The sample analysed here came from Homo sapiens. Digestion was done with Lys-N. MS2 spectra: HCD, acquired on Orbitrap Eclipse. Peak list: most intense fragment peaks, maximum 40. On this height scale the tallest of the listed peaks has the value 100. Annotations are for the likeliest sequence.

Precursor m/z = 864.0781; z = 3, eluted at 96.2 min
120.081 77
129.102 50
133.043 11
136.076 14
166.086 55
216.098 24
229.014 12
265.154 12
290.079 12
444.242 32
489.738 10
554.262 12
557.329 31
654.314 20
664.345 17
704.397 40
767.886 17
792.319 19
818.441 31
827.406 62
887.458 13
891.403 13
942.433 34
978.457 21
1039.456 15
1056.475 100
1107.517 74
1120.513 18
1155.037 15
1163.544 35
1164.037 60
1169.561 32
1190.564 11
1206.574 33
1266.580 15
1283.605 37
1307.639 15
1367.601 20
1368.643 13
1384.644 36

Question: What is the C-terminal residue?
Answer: Residue: phenylalanine (F).

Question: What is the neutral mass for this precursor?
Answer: 2589.212 Da, found by subtracting 1.00728 from the m/z and multiplying the difference by 3.

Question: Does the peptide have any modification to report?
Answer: Yes, namely carbamidomethylation on C8.

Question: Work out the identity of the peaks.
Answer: 120.081 imm(F); 133.043 imm(C(cam)); 136.076 imm(Y); 166.086 y1; 216.098 internal-TN; 265.154 y2; 290.079 internal-C[Carbamidomethyl]E; 444.242 b4; 489.738 b8^2+; 554.262 b9^2+; 557.329 b5; 654.314 b11^2+; 664.345 y5; 704.397 b6; 767.886 b13^2+; 818.441 b7; 827.406 y6; 942.433 y7; 1039.456 y8-NH3; 1056.475 y8; 1107.517 b9; 1155.037 b19-NH3^2+; 1163.544 b19^2+; 1164.037 b19^2+ 13C; 1169.561 y9; 1206.574 b10; 1266.580 y10-NH3; 1283.605 y10; 1307.639 b11; 1384.644 y11

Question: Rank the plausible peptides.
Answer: KSLDLFNC[Carbamidomethyl]EVTNLNDYRENVF
Confidence in the match: confident
Other candidates: none

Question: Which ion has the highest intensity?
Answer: That's y8 at m/z 1056.475, in other words the last 8 residues (NDYRENVF), charge 1+.

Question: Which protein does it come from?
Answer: Acidic leucine-rich nuclear phosphoprotein 32 family member A (ANP32A, P39687), residues 116 to 136.

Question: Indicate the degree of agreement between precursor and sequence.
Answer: The deviation from the calculated m/z of 864.0796 is -1.7 ppm.

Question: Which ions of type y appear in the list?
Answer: y1, y2, y5, y6, y7, y8, y9, y10 and y11.